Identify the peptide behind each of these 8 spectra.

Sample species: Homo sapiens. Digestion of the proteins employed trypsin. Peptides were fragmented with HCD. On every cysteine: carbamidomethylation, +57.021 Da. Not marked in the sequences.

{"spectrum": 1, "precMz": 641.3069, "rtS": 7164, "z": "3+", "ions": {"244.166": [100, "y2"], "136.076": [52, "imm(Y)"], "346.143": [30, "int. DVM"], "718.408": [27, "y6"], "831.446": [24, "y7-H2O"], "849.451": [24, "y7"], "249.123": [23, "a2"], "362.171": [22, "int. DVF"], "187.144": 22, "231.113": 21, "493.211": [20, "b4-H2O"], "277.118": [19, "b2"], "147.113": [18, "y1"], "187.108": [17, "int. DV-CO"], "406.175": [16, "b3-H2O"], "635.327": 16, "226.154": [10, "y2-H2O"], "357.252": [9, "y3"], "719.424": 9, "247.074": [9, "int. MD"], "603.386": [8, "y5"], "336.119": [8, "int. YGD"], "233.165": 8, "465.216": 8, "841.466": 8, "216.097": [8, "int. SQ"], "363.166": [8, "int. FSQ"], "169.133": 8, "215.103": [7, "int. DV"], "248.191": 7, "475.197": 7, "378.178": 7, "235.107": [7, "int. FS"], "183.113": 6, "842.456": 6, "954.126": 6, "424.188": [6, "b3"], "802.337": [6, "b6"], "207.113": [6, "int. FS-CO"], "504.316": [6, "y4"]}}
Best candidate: EFFSQYGDVMDVFIPK
Confidence in the match: 99%
Lower-ranked matches: none

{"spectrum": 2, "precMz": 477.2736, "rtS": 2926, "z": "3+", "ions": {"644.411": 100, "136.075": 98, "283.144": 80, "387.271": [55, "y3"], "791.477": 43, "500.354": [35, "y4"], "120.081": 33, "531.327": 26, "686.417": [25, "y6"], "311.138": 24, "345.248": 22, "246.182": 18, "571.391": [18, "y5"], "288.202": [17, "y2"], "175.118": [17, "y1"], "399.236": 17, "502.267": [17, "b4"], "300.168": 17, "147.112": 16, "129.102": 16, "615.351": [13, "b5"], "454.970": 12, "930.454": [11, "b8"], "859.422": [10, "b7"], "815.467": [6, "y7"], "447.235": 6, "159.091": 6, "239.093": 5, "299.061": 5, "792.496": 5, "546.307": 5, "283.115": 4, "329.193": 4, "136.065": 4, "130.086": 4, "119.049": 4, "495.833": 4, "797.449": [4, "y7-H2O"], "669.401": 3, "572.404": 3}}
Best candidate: KMELLEDALVLR
Confidence in the match: 99%
Lower-ranked matches: none

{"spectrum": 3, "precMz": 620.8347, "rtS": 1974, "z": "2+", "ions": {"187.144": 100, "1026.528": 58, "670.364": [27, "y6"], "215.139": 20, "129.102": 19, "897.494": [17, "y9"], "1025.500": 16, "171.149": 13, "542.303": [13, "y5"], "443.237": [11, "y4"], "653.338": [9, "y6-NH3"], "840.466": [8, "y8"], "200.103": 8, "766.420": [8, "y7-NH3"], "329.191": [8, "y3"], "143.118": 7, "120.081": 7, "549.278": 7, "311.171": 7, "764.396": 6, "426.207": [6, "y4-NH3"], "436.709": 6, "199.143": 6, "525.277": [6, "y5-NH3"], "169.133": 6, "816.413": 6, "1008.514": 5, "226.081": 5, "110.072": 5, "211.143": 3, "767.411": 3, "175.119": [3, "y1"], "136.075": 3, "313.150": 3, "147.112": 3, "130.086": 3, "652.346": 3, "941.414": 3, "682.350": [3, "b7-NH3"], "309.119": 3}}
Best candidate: [Acetyl]-TLSGGIQVNGPR
Confidence in the match: 99%
Lower-ranked matches: none

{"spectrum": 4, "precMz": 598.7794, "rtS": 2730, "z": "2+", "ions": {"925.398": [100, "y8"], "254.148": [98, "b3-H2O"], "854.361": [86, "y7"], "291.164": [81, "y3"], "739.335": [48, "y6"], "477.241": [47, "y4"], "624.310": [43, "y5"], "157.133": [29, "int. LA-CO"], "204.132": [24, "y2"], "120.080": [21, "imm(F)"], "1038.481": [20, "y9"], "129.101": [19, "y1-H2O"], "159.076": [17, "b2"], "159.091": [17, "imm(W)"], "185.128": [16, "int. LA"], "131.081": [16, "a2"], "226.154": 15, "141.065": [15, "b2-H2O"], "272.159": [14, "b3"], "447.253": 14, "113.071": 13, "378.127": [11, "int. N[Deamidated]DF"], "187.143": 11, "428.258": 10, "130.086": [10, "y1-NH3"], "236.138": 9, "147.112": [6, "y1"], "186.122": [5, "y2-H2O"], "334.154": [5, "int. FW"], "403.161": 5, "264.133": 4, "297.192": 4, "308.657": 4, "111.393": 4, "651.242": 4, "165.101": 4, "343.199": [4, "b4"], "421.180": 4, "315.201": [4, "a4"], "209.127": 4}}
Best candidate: GTLAN[Deamidated]DFWSGK
Confidence in the match: 99%
Lower-ranked matches: none

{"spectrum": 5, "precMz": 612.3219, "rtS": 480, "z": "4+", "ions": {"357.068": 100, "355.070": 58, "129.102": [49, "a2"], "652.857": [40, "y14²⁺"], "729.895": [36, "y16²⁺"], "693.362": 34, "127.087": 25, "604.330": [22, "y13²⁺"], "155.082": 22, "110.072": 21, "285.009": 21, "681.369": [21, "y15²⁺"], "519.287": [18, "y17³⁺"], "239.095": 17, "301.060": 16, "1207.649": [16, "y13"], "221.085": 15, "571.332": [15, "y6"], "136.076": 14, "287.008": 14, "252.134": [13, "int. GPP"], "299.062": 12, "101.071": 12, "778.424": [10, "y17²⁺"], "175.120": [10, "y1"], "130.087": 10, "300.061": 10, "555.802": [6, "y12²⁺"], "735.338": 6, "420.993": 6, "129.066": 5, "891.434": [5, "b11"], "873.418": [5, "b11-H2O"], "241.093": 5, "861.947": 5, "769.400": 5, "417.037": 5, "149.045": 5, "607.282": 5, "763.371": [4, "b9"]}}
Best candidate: VGPPGPSGNAGPPGPPGPAGKEGGKGPR
Confidence in the match: 90%
Lower-ranked matches: none

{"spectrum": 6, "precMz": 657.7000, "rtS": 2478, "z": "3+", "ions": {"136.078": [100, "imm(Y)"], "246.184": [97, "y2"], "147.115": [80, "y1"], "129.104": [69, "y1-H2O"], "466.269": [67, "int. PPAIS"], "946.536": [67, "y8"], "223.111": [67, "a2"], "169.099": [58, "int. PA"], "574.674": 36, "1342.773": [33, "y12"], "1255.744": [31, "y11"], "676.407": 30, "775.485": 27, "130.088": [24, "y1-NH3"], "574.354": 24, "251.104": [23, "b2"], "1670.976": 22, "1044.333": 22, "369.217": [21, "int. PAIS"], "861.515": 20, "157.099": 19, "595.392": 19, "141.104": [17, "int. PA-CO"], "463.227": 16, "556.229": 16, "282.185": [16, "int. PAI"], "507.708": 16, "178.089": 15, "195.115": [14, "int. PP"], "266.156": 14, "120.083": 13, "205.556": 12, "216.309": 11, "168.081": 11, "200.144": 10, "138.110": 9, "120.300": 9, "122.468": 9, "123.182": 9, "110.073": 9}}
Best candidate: YSPPAISPLVSEKQVEVK
Confidence in the match: 90%
Lower-ranked matches: none

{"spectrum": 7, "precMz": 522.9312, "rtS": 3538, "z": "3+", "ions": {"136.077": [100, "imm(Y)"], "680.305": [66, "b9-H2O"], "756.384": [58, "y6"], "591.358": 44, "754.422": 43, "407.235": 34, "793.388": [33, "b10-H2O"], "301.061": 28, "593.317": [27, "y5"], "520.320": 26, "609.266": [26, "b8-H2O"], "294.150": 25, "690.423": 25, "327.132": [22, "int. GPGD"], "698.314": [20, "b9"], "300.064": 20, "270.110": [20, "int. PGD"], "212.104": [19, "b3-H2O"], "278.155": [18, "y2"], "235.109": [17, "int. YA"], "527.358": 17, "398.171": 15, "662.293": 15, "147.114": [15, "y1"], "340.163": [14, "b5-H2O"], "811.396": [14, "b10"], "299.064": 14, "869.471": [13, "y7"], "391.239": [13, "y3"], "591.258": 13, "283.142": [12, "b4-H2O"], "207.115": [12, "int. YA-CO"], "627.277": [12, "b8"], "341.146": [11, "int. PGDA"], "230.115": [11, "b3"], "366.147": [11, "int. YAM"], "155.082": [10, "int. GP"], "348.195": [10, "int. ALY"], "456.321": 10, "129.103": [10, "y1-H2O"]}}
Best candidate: AGTAGPGDALYAMLMK
Confidence in the match: 99%
Lower-ranked matches: none

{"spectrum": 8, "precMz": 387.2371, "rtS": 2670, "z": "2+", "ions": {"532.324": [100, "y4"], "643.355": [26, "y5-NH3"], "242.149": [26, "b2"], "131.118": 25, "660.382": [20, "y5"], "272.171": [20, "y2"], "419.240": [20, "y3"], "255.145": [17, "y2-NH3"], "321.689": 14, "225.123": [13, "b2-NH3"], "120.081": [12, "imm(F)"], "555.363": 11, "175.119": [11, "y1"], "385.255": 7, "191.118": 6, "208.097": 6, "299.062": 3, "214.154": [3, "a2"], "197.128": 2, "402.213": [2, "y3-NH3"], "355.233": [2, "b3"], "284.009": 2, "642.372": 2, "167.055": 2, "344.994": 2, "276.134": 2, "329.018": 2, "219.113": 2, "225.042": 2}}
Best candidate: LQLFPR
Confidence in the match: 95%
Lower-ranked matches: none